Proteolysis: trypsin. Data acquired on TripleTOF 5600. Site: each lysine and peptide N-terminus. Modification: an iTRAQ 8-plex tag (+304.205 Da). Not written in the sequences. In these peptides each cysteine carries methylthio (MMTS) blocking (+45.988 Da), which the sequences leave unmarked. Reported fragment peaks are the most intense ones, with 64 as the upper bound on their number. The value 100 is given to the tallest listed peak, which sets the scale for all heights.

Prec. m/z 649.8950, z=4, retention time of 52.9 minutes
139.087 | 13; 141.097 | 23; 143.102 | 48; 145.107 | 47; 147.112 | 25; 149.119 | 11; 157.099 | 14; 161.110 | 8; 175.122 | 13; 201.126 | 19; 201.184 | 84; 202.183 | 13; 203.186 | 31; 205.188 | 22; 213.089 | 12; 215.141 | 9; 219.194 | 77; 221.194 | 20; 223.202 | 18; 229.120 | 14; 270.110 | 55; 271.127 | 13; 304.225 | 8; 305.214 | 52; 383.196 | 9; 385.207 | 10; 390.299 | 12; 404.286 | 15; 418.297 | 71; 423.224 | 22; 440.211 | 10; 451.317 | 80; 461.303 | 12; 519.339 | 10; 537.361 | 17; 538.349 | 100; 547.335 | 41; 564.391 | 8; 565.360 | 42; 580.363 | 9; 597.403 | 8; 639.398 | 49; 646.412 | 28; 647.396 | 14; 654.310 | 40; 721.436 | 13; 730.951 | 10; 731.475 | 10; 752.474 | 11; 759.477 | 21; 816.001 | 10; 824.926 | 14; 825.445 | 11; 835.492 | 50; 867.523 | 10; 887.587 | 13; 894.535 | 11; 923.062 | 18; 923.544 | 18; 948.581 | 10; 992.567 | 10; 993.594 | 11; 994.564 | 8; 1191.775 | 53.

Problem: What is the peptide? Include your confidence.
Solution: IEVIKPGDLGVDLTSK
P(correct): 99%
Runners-up: none

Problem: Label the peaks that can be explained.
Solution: {"270.110": "int PGD", "305.214": "intact tag", "385.207": "int DLGV", "390.299": "a1+", "418.297": "b1+", "440.211": "int PGDLG", "451.317": "y1+", "519.339": "a2+", "538.349": "y2+", "547.335": "b2+", "639.398": "y3+", "646.412": "b3+", "730.951": "b8++", "752.474": "y4+", "759.477": "b4+", "816.001": "b10++", "867.523": "y5+", "923.062": "b12++", "948.581": "y6-H2O+", "1191.775": "b5+"}

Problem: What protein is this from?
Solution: Electron transfer flavoprotein subunit beta (ETFB, P38117), residues 206 to 221.

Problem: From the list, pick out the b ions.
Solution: b1, b2, b3, b4, b5, b8, b10 and b12.

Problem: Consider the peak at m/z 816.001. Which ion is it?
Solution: Assignment for m/z 816.001: b10++, i.e. the first 10 residues (IEVIKPGDLG), charge 2+.

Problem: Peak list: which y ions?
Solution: y1, y2, y3, y4 and y5.